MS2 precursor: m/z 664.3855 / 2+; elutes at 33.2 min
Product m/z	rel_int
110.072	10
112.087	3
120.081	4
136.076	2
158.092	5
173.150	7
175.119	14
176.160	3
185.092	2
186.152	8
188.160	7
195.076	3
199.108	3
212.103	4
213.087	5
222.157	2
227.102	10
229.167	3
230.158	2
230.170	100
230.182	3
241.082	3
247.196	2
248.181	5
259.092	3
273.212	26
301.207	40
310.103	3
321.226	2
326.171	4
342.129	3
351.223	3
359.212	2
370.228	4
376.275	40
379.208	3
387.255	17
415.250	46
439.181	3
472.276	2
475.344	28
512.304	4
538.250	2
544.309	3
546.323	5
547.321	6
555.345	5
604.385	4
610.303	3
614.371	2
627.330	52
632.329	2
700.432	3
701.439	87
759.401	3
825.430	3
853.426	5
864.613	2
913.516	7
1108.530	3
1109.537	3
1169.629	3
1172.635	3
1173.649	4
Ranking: {"[+229.1629]-ANPDPEVK[+229.1629]": "almost certain, 99%"}
Formula: C53[13C]8H100N12[15N]2O18 | Calculated mass: 1326.7549 Da | Mass error: +1.2 ppm | Intensity explained: 77% | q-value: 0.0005 | From protein: Peroxisomal fatty acid beta-oxidation multifunctional protein mfp2 (KIW84_014301, A0A9D5GZ09) | Position in protein: 591-598 | Precursor neutral mass: 1326.756 Da | Order not shown by the fragments: none
What each peak is:
230.17 → cleaved tag
701.44 → y4+
627.33 → b4+
415.25 → b2+
301.21 → b1+
376.28 → y1+
475.34 → y2+
273.21 → a1+
387.26 → a2+
227.10 → internal-PE
913.52 → y6+
213.09 → internal-PD
853.43 → b6+
604.39 → y3+
512.30 → b3+
326.17 → internal-PEV
212.10 → internal-NP
610.30 → b4-NH3+
199.11 → internal-PE-CO
351.22 → y4++
342.13 → internal-DPE
825.43 → a6+
439.18 → internal-PDPE
538.25 → internal-PDPEV
185.09 → internal-PD-CO

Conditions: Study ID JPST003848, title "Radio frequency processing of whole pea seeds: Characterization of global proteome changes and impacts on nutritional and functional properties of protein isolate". The material is from Lathyrus oleraceus subsp. oleraceus. Sample details: material: seed protein isolate. Peptides were produced with trypsin as the protease. Fragmentation by HCD; spectra measured on Q Exactive.